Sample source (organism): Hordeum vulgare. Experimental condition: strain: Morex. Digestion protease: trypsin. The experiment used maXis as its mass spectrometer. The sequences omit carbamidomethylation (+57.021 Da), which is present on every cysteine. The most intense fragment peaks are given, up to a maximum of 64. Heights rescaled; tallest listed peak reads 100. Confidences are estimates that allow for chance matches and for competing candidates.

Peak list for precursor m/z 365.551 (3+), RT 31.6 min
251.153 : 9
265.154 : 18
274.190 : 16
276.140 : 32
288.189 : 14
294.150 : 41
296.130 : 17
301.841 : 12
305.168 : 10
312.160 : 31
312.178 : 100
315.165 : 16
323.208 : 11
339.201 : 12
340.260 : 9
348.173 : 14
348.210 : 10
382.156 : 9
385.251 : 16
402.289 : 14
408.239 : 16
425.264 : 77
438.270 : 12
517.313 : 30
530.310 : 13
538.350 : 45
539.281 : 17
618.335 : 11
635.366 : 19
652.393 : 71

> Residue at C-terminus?
Arginine, symbol R.

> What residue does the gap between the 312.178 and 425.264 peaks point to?
The observed gap, 113.086, agrees with the residue mass of leucine or isoleucine (L/I), 113.084.

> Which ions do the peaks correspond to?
{"b3-H2O": 312.160, "y2": 312.178, "internal-SLN": 315.165, "y3-NH3": 408.239, "y3": 425.264, "y4": 538.350, "b5-H2O": 539.281, "y5-NH3": 635.366, "y5": 652.393}

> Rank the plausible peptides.
IESLNLLHR (99%)

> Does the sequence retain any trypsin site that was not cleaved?
Zero.

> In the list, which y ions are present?
y2, y3, y4 and y5.

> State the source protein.
isopentenyl-diphosphate Delta-isomerase (LOC123425793, F2CVC1), residues 47 to 55.